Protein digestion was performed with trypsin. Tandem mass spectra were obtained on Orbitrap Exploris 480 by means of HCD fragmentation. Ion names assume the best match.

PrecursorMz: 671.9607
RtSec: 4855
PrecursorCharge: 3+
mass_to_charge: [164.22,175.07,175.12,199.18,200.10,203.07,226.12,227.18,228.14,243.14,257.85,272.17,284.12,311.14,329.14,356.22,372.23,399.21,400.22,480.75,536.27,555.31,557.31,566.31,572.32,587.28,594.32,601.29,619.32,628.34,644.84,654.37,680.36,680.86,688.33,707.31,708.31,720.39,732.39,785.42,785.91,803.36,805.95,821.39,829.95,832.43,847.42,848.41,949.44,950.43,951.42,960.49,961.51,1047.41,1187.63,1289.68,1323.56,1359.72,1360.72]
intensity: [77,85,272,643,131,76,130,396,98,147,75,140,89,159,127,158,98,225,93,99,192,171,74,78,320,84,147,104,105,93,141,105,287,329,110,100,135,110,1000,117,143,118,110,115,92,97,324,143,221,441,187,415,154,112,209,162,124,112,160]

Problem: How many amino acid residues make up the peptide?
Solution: The peptide has 17 residues.

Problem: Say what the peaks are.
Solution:
ion	m/z
y1	175.12
y2	272.17
y5	601.29
y6	688.33
y7	803.36
y9	1047.41
y11	1323.56
b2	203.07
b12(2+)	707.31
b3-H2O	284.12
b7-NH3	821.39
b8-H2O	949.44
b8-NH3	950.43
a2	175.07

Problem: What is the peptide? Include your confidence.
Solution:
  DSVFNKFEDEDSDDVPR: 99%

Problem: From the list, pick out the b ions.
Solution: b2 and b12.

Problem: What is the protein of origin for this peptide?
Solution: RNA-binding protein 25 (Rbm25, B2RY56), residues 687 to 703.